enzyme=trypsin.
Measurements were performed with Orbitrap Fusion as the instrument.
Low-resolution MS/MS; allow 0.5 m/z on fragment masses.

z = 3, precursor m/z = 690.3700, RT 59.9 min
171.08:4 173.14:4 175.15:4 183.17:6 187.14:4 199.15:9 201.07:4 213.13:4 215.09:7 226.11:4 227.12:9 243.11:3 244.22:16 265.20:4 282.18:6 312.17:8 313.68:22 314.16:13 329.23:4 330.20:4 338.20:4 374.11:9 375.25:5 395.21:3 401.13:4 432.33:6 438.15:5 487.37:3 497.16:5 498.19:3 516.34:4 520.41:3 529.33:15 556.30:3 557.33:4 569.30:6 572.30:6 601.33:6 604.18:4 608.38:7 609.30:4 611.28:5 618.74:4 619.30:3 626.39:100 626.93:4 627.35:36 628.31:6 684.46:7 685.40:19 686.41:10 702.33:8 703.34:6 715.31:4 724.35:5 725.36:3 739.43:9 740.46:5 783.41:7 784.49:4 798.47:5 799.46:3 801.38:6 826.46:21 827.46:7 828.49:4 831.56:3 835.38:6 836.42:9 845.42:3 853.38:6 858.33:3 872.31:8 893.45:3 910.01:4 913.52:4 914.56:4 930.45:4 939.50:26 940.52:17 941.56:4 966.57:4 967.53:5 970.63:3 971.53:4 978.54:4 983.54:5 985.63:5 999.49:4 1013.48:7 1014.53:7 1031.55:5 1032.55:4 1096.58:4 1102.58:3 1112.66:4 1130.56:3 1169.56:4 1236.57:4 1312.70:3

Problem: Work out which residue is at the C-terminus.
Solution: That is arginine (R).

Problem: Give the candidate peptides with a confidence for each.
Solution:
  ESLPEFINTVLSLPPGAER [very high]

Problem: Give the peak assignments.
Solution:
m/z 626.39: y6
m/z 939.50: y9
m/z 313.68: y6++
m/z 826.46: y8
m/z 685.40: b6-H2O
m/z 940.52: y9 isotope
m/z 529.33: y5
m/z 686.41: b6-H2O isotope
m/z 739.43: y7
m/z 199.15: b2-H2O
m/z 312.17: b3-H2O
m/z 1013.48: b9-H2O
m/z 827.46: y8 isotope
m/z 608.38: y6-H2O
m/z 432.33: y4
m/z 1031.55: b9
m/z 798.47: b7-H2O
m/z 740.46: y7 isotope
m/z 930.45: b8
m/z 175.15: y1
m/z 1032.55: b9 isotope
m/z 970.63: y18++
m/z 1130.56: b10
m/z 556.30: b5
m/z 1312.70: b12-H2O

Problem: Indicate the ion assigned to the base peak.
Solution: For m/z 626.39, the assignment is y6: the last 6 residues (PPGAER), charge 1+.

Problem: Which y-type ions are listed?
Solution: y1, y4, y5, y6, y7, y8, y9 and y18.

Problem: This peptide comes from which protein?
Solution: Uncharacterized protein (Nmar_0373, A9A570), residues 117 to 135.